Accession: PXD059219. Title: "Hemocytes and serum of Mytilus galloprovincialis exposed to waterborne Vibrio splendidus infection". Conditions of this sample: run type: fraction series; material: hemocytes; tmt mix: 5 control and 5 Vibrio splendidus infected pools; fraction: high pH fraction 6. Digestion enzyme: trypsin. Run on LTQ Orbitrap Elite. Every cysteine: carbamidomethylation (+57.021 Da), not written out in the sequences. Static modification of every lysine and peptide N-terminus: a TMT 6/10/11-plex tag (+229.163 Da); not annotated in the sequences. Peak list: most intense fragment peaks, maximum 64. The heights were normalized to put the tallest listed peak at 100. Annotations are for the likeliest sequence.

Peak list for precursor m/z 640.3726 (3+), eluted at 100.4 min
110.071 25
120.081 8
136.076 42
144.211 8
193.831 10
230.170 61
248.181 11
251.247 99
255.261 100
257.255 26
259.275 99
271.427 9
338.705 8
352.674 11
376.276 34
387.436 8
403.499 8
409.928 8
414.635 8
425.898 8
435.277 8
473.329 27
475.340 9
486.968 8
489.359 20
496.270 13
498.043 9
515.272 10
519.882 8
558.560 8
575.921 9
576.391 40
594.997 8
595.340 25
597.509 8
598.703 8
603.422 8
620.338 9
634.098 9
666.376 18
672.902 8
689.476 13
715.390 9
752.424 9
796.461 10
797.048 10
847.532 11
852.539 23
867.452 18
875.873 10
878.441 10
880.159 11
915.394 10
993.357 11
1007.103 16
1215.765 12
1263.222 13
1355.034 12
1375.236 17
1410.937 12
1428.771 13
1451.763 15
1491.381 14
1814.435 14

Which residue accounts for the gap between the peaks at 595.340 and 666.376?
Spacing 71.036 -> alanine (A), residue mass 71.037.

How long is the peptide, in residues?
A total of 13 residues.

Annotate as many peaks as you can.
{"Imm-H": 110.071, "Imm-Y": 136.076, "whole tag": 230.170, "y1": 376.276, "y2": 489.359, "b2": 496.270, "y3": 576.391, "b3": 595.340, "b4": 666.376, "y4": 689.476, "y5": 852.539, "b6": 867.452}

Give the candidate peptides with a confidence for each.
HEVASNTVYLSLK
How sure: near certain

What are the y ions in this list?
y1, y2, y3, y4 and y5.

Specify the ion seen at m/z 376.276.
m/z 376.276, ion y1, the last residue (K), charge 1+.